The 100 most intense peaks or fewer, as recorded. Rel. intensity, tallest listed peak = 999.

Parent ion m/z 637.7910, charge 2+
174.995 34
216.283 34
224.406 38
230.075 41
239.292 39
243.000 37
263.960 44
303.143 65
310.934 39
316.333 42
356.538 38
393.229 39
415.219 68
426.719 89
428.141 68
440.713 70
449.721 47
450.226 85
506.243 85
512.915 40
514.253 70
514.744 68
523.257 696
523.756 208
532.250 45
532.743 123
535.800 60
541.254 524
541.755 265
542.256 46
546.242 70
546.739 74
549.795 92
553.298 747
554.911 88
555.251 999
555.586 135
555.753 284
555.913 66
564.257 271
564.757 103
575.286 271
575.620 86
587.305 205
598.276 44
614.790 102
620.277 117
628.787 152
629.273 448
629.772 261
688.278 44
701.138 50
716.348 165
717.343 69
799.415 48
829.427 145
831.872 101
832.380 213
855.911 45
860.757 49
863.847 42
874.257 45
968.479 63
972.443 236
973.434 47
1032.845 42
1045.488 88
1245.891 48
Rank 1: NDSEIERQHF
Certainty: 0.99
Lower-ranked matches: none
PTMs: none | Molecular formula: C53H79N17O20 | Theoretical neutral mass: 1273.5687 Da | Precursor error: -1.0 ppm | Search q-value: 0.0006 | Organism: Homo sapiens | Precursor neutral mass: 1273.567 Da
Assigned peaks:
303.143	y2
587.305	y4
716.348	y5
829.427	y6
415.219	y6++
523.257	y8++
230.075	b2
688.278	b6
972.443	b8
555.251	b9++
514.253	y8-H2O++
514.744	y8-NH3++
428.141	b4-H2O
546.242	b9-H2O++
546.739	b9-NH3++
628.787	prec-H2O++
629.273	prec-NH3++
523.756	y8++ isotope
555.753	b9++ isotope
629.772	prec-NH3++ isotope

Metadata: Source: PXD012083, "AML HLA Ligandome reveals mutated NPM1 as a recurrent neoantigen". This one is from Homo sapiens. Sample details: material: peripheral blood mononuclear cells; clinical group: acute myeloid leukemia; extract: HLA-bound peptides (immunoprecipitation). Enzyme: none (no digestion step). Fragment ions were generated by CID.